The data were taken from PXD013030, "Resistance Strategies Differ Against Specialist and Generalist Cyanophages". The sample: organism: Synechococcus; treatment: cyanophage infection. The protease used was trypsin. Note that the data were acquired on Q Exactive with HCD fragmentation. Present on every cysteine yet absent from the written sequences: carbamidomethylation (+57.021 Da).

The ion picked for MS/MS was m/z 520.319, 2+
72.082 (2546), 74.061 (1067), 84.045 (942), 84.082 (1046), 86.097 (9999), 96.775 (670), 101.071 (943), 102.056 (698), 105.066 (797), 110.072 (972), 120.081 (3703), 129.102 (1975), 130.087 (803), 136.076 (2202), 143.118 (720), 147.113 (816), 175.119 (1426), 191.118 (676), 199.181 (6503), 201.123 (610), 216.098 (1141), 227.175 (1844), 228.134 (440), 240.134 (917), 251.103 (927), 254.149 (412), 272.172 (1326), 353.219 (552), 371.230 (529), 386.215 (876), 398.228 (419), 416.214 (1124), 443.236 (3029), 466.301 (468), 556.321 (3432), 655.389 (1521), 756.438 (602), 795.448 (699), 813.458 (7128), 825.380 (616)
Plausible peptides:
#1 LIGTVIGPGGR - 0.99
Modifications: none
Cleavages seen: 7 of 10
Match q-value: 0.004
Observed mass: 1038.623 Da
Peptide ends: one end was not made by the enzyme
Stretches of unproven order: P8-G10
Assigned peaks:
- imm(V), 72.082
- imm(T), 74.061
- imm(L/I), 86.097
- y(1), 175.119
- a(2), 199.181
- internal-TV, 201.123
- b(2), 227.175
- internal-IGTV, 371.230
- y(4), 386.215
- y(9)-H2O++, 398.228
- y(5), 443.236
- b(5)-H2O, 466.301
- y(6), 556.321
- y(7), 655.389
- y(8), 756.438
- y(9)-H2O, 795.448
- y(9), 813.458